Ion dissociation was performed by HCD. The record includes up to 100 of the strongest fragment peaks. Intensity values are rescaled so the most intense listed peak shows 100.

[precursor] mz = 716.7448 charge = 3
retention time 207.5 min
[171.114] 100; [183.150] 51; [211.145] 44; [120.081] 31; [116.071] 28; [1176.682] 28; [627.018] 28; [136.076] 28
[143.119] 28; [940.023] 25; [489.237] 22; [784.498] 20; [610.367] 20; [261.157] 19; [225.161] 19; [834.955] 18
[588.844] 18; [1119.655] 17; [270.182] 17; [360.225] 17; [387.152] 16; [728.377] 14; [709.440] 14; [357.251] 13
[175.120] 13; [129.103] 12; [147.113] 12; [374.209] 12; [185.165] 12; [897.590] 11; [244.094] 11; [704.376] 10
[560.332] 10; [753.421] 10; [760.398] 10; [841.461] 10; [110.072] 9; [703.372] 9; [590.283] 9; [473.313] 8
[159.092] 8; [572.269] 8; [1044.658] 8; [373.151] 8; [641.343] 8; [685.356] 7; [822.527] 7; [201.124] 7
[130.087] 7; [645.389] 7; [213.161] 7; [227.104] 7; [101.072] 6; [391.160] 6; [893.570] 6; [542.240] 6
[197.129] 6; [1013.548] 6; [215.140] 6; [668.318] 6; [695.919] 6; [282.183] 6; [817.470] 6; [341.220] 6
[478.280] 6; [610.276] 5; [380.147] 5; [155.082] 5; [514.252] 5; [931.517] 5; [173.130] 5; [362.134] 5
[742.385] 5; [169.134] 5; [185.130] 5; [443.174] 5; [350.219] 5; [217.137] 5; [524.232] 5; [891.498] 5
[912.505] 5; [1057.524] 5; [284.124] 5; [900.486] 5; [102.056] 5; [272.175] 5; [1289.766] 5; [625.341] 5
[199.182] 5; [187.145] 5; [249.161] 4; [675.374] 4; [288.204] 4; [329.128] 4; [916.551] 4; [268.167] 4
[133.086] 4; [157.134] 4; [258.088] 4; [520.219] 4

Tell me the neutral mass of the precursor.
From (m/z − 1.00728) × 3 we get 2147.213 Da.

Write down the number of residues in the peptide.
Length: 20 residues.

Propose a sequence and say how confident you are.
VAVPLYDTLGPEAIVHIVNK
Posterior probability: 99%

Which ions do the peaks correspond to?
- 102.056: imm E
- 110.072: imm H
- 129.103: y1-H2O
- 130.087: y1-NH3
- 136.076: imm Y
- 143.119: a2
- 147.113: y1
- 155.082: int. GP
- 157.134: int. AI-CO
- 169.134: int. VP-CO
- 171.114: b2
- 183.150: int. PL-CO
- 185.130: int. AI
- 185.165: int. IV-CO
- 187.145: int. TL-CO
- 197.129: int. VP
- 211.145: int. PL
- 213.161: int. IV
- 215.140: int. TL
- 227.104: int. PE
- 261.157: y2
- 268.167: int. AVP
- 270.182: b3
- 284.124: int. GPE
- 350.219: int. IVH
- 360.225: y3
- 362.134: int. YDT-H2O
- 374.209: int. PLY
- 380.147: int. YDT
- 473.313: y4
- 489.237: int. PLYD
- 560.332: y10 2+
- 588.844: y11 2+
- 590.283: int. PLYDT
- 610.367: y5
- 627.018: y17 3+
- 645.389: y12 2+
- 695.919: y13 2+
- 703.372: int. PLYDTL
- 709.440: y6
- 753.421: y14 2+
- 822.527: y7
- 834.955: y15 2+
- 841.461: b8-H2O
- 891.498: y16 2+
- 893.570: y8
- 931.517: y17-NH3 2+
- 940.023: y17 2+
- 1119.655: y10
- 1176.682: y11
- 1289.766: y12